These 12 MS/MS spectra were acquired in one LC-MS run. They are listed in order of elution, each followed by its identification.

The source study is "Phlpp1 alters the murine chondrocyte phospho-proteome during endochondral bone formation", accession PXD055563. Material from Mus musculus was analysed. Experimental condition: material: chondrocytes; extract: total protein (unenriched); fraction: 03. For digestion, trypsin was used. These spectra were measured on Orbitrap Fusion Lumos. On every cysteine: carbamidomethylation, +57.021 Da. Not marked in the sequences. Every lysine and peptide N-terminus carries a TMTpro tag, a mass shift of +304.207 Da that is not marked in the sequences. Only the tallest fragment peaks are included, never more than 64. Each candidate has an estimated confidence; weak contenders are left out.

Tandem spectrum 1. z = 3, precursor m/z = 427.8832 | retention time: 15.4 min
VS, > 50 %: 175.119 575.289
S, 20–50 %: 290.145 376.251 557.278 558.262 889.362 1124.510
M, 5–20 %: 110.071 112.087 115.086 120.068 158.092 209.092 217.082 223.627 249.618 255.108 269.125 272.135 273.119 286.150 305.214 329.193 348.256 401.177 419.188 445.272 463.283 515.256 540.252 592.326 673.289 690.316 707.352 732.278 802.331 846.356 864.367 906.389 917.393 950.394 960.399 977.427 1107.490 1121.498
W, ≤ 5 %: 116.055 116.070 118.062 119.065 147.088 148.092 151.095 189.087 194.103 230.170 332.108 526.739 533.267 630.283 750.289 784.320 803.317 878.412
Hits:
- ASEDERDR	high
Molecular formula: C44[13C]7H85N15[15N]2O21
Theoretical neutral mass: 1280.6281 Da
Mass error: -0.3 ppm
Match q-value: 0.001
Fragment assignments:
m/z 175.119: y1
m/z 290.145: y2
m/z 223.627: y3++
m/z 575.289: y4
m/z 690.316: y5
m/z 906.389: y7
m/z 376.251: b1
m/z 463.283: b2
m/z 592.326: b3
m/z 707.352: b4
m/z 158.092: y1-NH3
m/z 272.135: y2-H2O
m/z 273.119: y2-NH3
m/z 557.278: y4-H2O
m/z 558.262: y4-NH3
m/z 673.289: y5-NH3
m/z 802.331: y6-NH3
m/z 401.177: y6-H2O++
m/z 889.362: y7-NH3
m/z 445.272: b2-H2O
m/z 348.256: a1
m/z 189.087: internal-SE-CO
m/z 217.082: internal-SE
m/z 286.150: internal-ER
m/z 332.108: internal-SED
m/z 112.087: imm(R-NH3)
m/z 305.214: tag ion

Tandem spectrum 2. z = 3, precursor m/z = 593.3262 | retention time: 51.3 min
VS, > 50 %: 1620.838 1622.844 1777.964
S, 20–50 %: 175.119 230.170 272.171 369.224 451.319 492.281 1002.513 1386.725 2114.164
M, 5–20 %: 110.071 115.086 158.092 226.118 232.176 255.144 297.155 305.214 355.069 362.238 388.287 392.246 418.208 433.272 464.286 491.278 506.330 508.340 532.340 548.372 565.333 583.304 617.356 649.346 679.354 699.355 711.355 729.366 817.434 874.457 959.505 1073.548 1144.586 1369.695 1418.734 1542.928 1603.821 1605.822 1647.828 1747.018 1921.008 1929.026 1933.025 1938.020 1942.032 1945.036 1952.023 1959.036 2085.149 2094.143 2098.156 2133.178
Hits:
- SPQAAPSRPFPYR	fairly high
- SPQAAPSRPFYPR	very low
The order of two neighbouring residues is in doubt.
Molecular formula: C75[13C]7H125N21[15N]2O21
Theoretical neutral mass: 1776.9596 Da
Mass error: -1.6 ppm
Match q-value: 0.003
Fragment assignments, assuming the first:
m/z 175.119: y1
m/z 679.354: y5
m/z 1386.725: y12
m/z 392.246: b1
m/z 617.356: b3
m/z 158.092: y1-NH3
m/z 418.208: y3-NH3
m/z 1002.513: y8-NH3
m/z 1073.548: y9-NH3
m/z 1144.586: y10-NH3
m/z 1369.695: y12-NH3
m/z 1777.964: precursor
m/z 305.214: tag ion

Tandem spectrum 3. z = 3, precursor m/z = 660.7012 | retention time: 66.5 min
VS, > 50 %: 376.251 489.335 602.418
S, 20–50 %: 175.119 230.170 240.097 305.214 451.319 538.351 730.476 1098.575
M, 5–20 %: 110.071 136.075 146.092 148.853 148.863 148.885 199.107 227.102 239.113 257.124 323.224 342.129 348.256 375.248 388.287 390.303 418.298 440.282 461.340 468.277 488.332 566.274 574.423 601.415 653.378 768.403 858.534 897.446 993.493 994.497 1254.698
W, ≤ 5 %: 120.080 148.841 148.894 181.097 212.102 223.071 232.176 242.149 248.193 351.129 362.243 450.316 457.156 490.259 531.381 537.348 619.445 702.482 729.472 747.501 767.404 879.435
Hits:
- ALLQQQPEDDSK	high
Molecular formula: C73[13C]14H144N18[15N]4O29
Theoretical neutral mass: 1979.0821 Da
Mass error: -0.1 ppm
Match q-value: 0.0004
Fragment assignments:
m/z 451.319: y1
m/z 538.351: y2
m/z 653.378: y3
m/z 768.403: y4
m/z 897.446: y5
m/z 994.497: y6
m/z 376.251: b1
m/z 489.335: b2
m/z 602.418: b3
m/z 730.476: b4
m/z 858.534: b5
m/z 879.435: y5-H2O
m/z 348.256: a1
m/z 461.340: a2
m/z 574.423: a3
m/z 702.482: a4
m/z 199.107: internal-PE-CO
m/z 227.102: internal-PE
m/z 242.149: internal-LQ
m/z 257.124: internal-QQ
m/z 342.129: internal-PED
m/z 457.156: internal-PEDD
m/z 305.214: tag ion

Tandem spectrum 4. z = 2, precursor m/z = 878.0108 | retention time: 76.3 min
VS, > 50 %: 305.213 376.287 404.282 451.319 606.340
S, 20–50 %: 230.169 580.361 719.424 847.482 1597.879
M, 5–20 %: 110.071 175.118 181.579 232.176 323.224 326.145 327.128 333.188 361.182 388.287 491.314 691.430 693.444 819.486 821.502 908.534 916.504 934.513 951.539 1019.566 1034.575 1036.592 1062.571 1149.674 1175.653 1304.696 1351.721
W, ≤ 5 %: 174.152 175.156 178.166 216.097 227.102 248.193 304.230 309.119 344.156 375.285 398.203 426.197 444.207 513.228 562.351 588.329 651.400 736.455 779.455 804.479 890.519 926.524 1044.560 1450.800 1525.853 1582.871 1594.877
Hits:
- VSDIQSQLEK	high
Molecular formula: C64[13C]14H133N15[15N]4O25
Theoretical neutral mass: 1754.0071 Da
Mass error: -0.0 ppm
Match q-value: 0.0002
Fragment assignments:
m/z 451.319: y1
m/z 580.361: y2
m/z 693.444: y3
m/z 821.502: y4
m/z 908.534: y5
m/z 1036.592: y6
m/z 1149.674: y7
m/z 404.282: b1
m/z 491.314: b2
m/z 606.340: b3
m/z 719.424: b4
m/z 847.482: b5
m/z 934.513: b6
m/z 1062.571: b7
m/z 1175.653: b8
m/z 1304.696: b9
m/z 562.351: y2-H2O
m/z 804.479: y4-NH3
m/z 890.519: y5-H2O
m/z 1019.566: y6-NH3
m/z 588.329: b3-H2O
m/z 916.504: b6-H2O
m/z 1044.560: b7-H2O
m/z 376.287: a1
m/z 691.430: a4
m/z 819.486: a5
m/z 1034.575: a7
m/z 216.097: internal-QS
m/z 326.145: internal-QSQ-H2O
m/z 344.156: internal-QSQ
m/z 444.207: internal-SDIQ
m/z 305.213: tag ion

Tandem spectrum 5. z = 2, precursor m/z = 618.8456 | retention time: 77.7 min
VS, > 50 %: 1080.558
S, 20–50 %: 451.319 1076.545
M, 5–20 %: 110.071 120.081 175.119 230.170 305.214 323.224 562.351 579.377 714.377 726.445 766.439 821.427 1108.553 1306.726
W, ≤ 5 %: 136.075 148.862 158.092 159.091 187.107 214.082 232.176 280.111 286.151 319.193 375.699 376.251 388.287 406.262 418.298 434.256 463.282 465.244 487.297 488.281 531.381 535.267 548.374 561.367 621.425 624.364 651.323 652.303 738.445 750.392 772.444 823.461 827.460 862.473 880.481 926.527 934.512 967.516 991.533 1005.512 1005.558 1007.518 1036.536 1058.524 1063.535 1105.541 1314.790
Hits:
- CWVALGAR	fairly high
Molecular formula: C49[13C]7H90N14[15N]2O13S
Theoretical neutral mass: 1235.6770 Da
Mass error: -0.2 ppm
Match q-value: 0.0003
Fragment assignments:
m/z 175.119: y1
m/z 487.297: y5
m/z 772.444: y7
m/z 465.244: b1
m/z 651.323: b2
m/z 750.392: b3
m/z 821.427: b4
m/z 934.512: b5
m/z 991.533: b6
m/z 158.092: y1-NH3
m/z 286.151: y3-NH3
m/z 159.091: imm(W)
m/z 305.214: tag ion
Likely interfering peptide: ASVGFGGSCFQK (3+), giving y1 451.319, b2 463.282, b3 562.351, y2 579.377, y3 726.445, b5 766.439, b6 823.461, b7 880.481, b8 967.516

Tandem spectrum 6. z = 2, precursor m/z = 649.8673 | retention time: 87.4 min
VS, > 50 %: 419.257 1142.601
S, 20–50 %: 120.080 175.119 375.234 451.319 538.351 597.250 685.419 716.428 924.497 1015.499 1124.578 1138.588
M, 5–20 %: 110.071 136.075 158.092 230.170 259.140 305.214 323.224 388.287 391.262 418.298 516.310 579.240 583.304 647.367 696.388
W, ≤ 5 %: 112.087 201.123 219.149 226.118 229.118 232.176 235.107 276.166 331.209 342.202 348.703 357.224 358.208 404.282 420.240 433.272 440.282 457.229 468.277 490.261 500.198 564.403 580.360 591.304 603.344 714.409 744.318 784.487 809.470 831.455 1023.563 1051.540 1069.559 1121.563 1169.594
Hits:
- YDLLDVTR	high
Molecular formula: C52[13C]7H96N12[15N]2O18
Theoretical neutral mass: 1297.7203 Da
Mass error: -0.2 ppm
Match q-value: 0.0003
Fragment assignments:
m/z 175.119: y1
m/z 276.166: y2
m/z 375.234: y3
m/z 490.261: y4
m/z 603.344: y5
m/z 716.428: y6
m/z 831.455: y7
m/z 468.277: b1
m/z 583.304: b2
m/z 696.388: b3
m/z 809.470: b4
m/z 924.497: b5
m/z 1023.563: b6
m/z 158.092: y1-NH3
m/z 259.140: y2-NH3
m/z 357.224: y3-H2O
m/z 358.208: y3-NH3
m/z 440.282: a1
m/z 342.202: internal-DLL
m/z 457.229: internal-DLLD
m/z 112.087: imm(R-NH3)
m/z 136.075: imm(Y)
m/z 305.214: tag ion

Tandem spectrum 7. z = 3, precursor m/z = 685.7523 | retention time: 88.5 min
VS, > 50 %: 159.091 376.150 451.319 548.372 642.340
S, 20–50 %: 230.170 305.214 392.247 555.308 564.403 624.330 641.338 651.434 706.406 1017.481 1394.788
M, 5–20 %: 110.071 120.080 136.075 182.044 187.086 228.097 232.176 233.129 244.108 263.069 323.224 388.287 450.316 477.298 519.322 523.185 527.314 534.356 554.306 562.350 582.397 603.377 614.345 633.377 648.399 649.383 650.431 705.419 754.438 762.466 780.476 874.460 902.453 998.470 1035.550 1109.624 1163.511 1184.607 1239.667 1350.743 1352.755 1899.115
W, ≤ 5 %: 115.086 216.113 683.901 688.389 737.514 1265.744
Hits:
- KWNLDELPK	high
Molecular formula: C77[13C]21H158N16[15N]6O24
Theoretical neutral mass: 2054.2346 Da
Mass error: +0.2 ppm
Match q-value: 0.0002
Fragment assignments:
m/z 451.319: y1
m/z 548.372: y2
m/z 737.514: b1
m/z 519.322: b3++
m/z 1265.744: b5
m/z 633.377: b5++
m/z 1394.788: b6
m/z 754.438: b7++
m/z 159.091: imm(W)
m/z 305.214: tag ion
Likely interfering peptide: SYSPYDM[+15.9949]LESIK (3+), giving b2 555.308, y2 564.403, b3 642.340, y3 651.434, y4 780.476, b5 902.453, b6 1017.481

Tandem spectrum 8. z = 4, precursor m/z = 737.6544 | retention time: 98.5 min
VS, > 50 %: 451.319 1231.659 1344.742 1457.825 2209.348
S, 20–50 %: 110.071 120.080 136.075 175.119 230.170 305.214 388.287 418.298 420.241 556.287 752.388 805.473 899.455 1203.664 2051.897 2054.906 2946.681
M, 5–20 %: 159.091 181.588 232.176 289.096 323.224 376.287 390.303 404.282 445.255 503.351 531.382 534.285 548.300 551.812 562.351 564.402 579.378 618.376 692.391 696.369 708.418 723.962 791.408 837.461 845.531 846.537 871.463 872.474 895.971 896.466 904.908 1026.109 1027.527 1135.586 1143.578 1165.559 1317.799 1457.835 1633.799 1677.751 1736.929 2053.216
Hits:
- RIEGEVNEILFCQLHPEQK	high
Molecular formula: C118[13C]14H213N31[15N]4O38S
Theoretical neutral mass: 2946.5883 Da
Mass error: +0.1 ppm
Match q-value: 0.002
Fragment assignments:
m/z 451.319: y1
m/z 579.378: y2
m/z 708.418: y3
m/z 805.473: y4
m/z 445.255: b5++
m/z 551.812: b7++
m/z 1231.659: b8
m/z 1344.742: b9
m/z 1457.825: b10
m/z 562.351: y2-NH3
m/z 872.474: b5-NH3
m/z 1203.664: a8
m/z 110.071: imm(H)
m/z 120.080: imm(F)
m/z 305.214: tag ion

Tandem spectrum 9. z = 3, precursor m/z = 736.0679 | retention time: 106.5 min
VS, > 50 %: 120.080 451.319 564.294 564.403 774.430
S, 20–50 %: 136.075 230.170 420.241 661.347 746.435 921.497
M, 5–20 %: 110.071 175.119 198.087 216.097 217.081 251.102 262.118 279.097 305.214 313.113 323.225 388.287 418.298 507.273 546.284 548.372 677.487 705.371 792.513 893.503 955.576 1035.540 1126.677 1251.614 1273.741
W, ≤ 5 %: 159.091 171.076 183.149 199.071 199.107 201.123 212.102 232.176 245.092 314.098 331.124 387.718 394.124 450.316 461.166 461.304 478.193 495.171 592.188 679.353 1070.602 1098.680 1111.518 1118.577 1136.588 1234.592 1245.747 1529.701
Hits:
- DSGPLFNTDYDILK	high
Molecular formula: C88[13C]14H158N18[15N]4O31
Theoretical neutral mass: 2205.1814 Da
Mass error: +0.2 ppm
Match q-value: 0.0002
Fragment assignments:
m/z 451.319: y1
m/z 564.403: y2
m/z 677.487: y3
m/z 792.513: y4
m/z 955.576: y5
m/z 1070.602: y6
m/z 420.241: b1
m/z 507.273: b2
m/z 564.294: b3
m/z 661.347: b4
m/z 774.430: b5
m/z 921.497: b6
m/z 1035.540: b7
m/z 1136.588: b8
m/z 1251.614: b9
m/z 1529.701: b11
m/z 546.284: b3-H2O
m/z 1118.577: b8-H2O
m/z 1234.592: b9-NH3
m/z 746.435: a5
m/z 893.503: a6
m/z 198.087: internal-NT-H2O
m/z 199.071: internal-TD-H2O
m/z 216.097: internal-NT
m/z 217.081: internal-TD
m/z 251.102: internal-DY-CO
m/z 262.118: internal-FN
m/z 279.097: internal-DY
m/z 313.113: internal-NTD-H2O
m/z 331.124: internal-NTD
m/z 394.124: internal-DYD
m/z 478.193: internal-FNTD
m/z 495.171: internal-TDYD
m/z 120.080: imm(F)
m/z 136.075: imm(Y)
m/z 305.214: tag ion

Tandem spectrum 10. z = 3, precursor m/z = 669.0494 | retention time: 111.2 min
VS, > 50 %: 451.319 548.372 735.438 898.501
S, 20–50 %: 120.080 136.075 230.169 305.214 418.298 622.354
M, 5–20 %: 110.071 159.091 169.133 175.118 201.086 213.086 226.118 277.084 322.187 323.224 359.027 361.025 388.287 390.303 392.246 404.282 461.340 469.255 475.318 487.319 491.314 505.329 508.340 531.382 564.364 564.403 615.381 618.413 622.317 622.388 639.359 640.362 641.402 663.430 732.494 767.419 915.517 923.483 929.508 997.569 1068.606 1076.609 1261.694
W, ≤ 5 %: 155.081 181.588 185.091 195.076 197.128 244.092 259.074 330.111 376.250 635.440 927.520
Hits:
- SVMLYVAEM[+15.9949]IPK	high
Molecular formula: C79[13C]14H155N15[15N]4O24S2
Theoretical neutral mass: 2004.1285 Da
Mass error: -1.1 ppm
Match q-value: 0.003
Fragment assignments:
m/z 451.319: y1
m/z 548.372: y2
m/z 392.246: b1
m/z 491.314: b2
m/z 622.354: b3
m/z 735.438: b4
m/z 898.501: b5
m/z 997.569: b6
m/z 1068.606: b7
m/z 201.086: internal-AE
m/z 259.074: internal-EM[+15.9949]-H2O
m/z 277.084: internal-EM[+15.9949]
m/z 136.075: imm(Y)
m/z 305.214: tag ion

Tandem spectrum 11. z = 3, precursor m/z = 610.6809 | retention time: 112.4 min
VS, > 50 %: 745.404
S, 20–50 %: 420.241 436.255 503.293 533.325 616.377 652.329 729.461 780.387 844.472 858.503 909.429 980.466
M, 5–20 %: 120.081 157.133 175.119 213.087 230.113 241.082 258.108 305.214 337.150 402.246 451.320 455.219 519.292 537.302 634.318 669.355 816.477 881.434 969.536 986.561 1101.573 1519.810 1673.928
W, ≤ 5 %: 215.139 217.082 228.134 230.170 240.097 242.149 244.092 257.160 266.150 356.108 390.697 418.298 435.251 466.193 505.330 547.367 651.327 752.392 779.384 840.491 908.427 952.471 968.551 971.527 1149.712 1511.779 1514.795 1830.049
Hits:
- DLPDVQELITQVR	high
Molecular formula: C74[13C]7H137N19[15N]2O26
Theoretical neutral mass: 1829.0219 Da
Mass error: -0.6 ppm
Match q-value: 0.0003
Fragment assignments:
m/z 175.119: y1
m/z 402.246: y3
m/z 503.293: y4
m/z 616.377: y5
m/z 729.461: y6
m/z 858.503: y7
m/z 986.561: y8
m/z 420.241: b1
m/z 533.325: b2
m/z 745.404: b4
m/z 844.472: b5
m/z 1101.573: b7
m/z 257.160: y2-NH3
m/z 840.491: y7-H2O
m/z 968.551: y8-H2O
m/z 969.536: y8-NH3
m/z 505.330: a2
m/z 816.477: a5
m/z 213.087: internal-PD
m/z 215.139: internal-IT
m/z 228.134: internal-VQ
m/z 230.113: internal-TQ
m/z 240.097: internal-QE-H2O
m/z 258.108: internal-QE
m/z 305.214: tag ion

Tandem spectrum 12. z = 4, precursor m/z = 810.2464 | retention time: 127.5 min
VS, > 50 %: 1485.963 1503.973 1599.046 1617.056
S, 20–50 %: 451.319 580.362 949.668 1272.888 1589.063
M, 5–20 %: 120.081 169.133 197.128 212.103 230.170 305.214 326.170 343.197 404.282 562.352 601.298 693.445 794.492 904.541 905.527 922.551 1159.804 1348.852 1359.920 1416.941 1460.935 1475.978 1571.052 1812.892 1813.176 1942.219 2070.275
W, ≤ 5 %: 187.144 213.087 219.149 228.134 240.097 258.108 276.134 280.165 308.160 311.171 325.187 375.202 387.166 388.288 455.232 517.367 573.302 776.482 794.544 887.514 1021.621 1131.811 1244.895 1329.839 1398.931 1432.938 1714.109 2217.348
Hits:
- VLKPLLSGSIPVEQFVQTLEK	high
Molecular formula: C132[13C]21H256N28[15N]6O40
Theoretical neutral mass: 3236.9570 Da
Mass error: -0.1 ppm
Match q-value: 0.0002
Fragment assignments:
m/z 451.319: y1
m/z 580.362: y2
m/z 693.445: y3
m/z 794.492: y4
m/z 922.551: y5
m/z 1021.621: y6
m/z 404.282: b1
m/z 517.367: b2
m/z 949.668: b3
m/z 1159.804: b5
m/z 1272.888: b6
m/z 1359.920: b7
m/z 1416.941: b8
m/z 1503.973: b9
m/z 1617.056: b10
m/z 1714.109: b11
m/z 1813.176: b12
m/z 1942.219: b13
m/z 2070.275: b14
m/z 2217.348: b15
m/z 562.352: y2-H2O
m/z 776.482: y4-H2O
m/z 904.541: y5-H2O
m/z 905.527: y5-NH3
m/z 1398.931: b8-H2O
m/z 1485.963: b9-H2O
m/z 1599.046: b10-H2O
m/z 1131.811: a5
m/z 1244.895: a6
m/z 1475.978: a9
m/z 1589.063: a10
m/z 169.133: internal-PV-CO
m/z 197.128: internal-PV
m/z 228.134: internal-VQ
m/z 240.097: internal-EQ-H2O
m/z 258.108: internal-EQ
m/z 276.134: internal-QF
m/z 308.160: internal-PVE-H2O
m/z 325.187: internal-QTL-H2O
m/z 326.170: internal-PVE
m/z 343.197: internal-QTL
m/z 375.202: internal-QFV
m/z 601.298: internal-PVEQF
m/z 120.081: imm(F)
m/z 305.214: tag ion